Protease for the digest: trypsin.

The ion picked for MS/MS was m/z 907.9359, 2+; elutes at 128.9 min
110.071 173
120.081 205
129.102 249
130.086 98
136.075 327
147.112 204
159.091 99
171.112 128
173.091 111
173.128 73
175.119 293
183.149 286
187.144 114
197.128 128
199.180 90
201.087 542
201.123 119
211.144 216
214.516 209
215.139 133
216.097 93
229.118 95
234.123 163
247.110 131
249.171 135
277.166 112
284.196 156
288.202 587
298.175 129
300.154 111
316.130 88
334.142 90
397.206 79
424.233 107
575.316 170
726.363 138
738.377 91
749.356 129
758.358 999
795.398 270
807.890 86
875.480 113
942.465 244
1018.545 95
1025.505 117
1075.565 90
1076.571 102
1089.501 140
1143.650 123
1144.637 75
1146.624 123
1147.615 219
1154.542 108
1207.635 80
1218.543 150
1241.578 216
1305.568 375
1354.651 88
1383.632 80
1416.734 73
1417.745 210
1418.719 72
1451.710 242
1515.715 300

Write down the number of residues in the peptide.
16 amino acid residues.

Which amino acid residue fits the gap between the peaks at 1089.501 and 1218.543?
The interval measures 129.042 and matches glutamate (E), residue mass 129.043.

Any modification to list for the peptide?
Yes, modified as follows: oxidation on M8.

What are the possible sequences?
AEVPLSEM[Oxidation]FGYATDLR
Probability correct: 99%
Close rivals: none close

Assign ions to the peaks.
{"120.081": "imm F", "136.075": "imm Y", "173.091": "a2", "173.128": "int LS-CO", "175.119": "y1", "183.149": "int PL-CO", "197.128": "int VP", "201.087": "b2", "201.123": "int LS", "211.144": "int PL", "229.118": "int EV", "288.202": "y2", "298.175": "int PLS", "300.154": "b3", "397.206": "b4", "575.316": "y5", "726.363": "b7", "738.377": "y6", "749.356": "y13-H2O++", "758.358": "y13++", "795.398": "y7", "807.890": "y14++", "942.465": "y8", "1025.505": "y9-CH4SO", "1089.501": "y9", "1154.542": "y10-CH4SO", "1218.543": "y10", "1241.578": "y11-CH4SO", "1305.568": "y11", "1354.651": "y12-CH4SO", "1451.710": "y13-CH4SO", "1515.715": "y13"}

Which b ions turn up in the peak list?
b2, b3, b4 and b7.